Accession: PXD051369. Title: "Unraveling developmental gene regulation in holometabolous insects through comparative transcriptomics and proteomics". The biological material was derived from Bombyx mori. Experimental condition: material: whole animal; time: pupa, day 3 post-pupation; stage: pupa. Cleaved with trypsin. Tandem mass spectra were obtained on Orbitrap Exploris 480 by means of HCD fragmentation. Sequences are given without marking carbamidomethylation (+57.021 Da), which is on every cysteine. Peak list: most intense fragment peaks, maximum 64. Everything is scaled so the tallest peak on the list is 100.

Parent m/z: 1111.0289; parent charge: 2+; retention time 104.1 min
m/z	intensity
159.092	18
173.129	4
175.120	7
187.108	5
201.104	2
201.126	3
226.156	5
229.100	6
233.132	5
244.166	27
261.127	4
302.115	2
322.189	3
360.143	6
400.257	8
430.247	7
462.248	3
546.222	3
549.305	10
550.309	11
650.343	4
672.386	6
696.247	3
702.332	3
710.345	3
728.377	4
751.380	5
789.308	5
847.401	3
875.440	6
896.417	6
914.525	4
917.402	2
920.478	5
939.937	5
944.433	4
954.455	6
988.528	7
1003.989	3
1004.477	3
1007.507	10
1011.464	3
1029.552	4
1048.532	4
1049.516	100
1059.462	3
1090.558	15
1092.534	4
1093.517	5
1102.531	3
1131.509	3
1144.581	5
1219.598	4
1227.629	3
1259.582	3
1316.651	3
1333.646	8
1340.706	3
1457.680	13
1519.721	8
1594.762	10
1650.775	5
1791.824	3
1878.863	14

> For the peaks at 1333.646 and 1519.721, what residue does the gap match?
The two peaks differ by 186.075; this matches tryptophan (W), residue mass 186.079.

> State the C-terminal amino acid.
The residue is lysine (K).

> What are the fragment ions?
244.166: y2, 159.092: imm W, 1090.558: y9, 1878.863: y15, 1519.721: y12, 1333.646: y11, 430.247: y3, 896.417: b15²⁺, 360.143: int(PMM), 939.937: y15²⁺, 226.156: y2-H2O, 789.308: int(PMMWNE), 751.380: y6, 1650.775: y13, 187.108: a2, 1219.598: y10, 1003.989: y16²⁺, 1102.531: p-NH3²⁺, 1131.509: b9, 546.222: int(PMMW), 702.332: b6, 1791.824: b15

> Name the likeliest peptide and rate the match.
DVKPMMWNEPLETGYWPK
Match probability: 0.99
Close rivals: none in contention

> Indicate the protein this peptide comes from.
Sex-specific storage-protein 1 (SP1, P09179), residues 290 to 307; it is shared, with other genes numbering 1.

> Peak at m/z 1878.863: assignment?
The peak at m/z 1878.863 comes from y15, that is, the last 15 residues (PMMWNEPLETGYWPK), charge 1+.

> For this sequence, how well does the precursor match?
We calculate m/z 1111.0265, so the error is +2.2 ppm.

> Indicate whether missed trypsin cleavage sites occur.
It has none.